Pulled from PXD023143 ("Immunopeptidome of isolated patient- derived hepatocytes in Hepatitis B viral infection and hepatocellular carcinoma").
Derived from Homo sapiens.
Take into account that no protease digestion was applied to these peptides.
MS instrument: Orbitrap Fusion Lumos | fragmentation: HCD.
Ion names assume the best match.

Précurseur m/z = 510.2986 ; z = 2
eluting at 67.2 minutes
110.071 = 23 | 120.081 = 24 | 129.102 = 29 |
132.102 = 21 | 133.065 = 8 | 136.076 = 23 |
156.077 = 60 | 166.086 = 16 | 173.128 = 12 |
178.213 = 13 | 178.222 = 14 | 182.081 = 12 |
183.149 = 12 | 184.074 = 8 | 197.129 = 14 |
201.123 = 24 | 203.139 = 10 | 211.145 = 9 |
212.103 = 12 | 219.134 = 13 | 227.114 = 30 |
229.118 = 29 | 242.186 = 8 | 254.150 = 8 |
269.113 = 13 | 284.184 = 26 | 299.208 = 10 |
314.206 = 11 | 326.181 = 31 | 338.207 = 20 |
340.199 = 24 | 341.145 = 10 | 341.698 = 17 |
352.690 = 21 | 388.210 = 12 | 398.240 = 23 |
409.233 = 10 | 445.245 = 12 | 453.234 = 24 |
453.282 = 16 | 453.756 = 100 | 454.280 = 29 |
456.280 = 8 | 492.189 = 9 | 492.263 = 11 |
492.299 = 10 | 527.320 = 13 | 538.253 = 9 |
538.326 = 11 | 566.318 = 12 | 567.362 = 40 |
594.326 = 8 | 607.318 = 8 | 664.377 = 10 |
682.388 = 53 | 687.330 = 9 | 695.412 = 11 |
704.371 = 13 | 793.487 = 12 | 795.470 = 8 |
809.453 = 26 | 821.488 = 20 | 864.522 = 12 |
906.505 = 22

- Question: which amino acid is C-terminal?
  Residue: histidine (H).

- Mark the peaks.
  110.071 immonium H
156.077 y1
197.129 a2
227.114 y2
284.184 y5++
299.208 int KVA
326.181 y3
338.207 b3
341.698 y6++
398.240 y7++
453.234 b4
454.280 y4
456.280 int DIKV
538.326 a5
566.318 b5
567.362 y5
664.377 y6-H2O
682.388 y6
793.487 b7
795.470 y7
864.522 b8

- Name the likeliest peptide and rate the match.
  [-17.0265]-QLIDIKVAH (very high, 99%)

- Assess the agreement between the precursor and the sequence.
  The error is +1.5 ppm relative to the theoretical m/z of 510.2978.

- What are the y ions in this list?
  y1, y2, y3, y4, y5, y6 and y7.

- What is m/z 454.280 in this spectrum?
  The annotation at m/z 454.280 is y4, which stands for the last 4 residues (KVAH), charge 1+.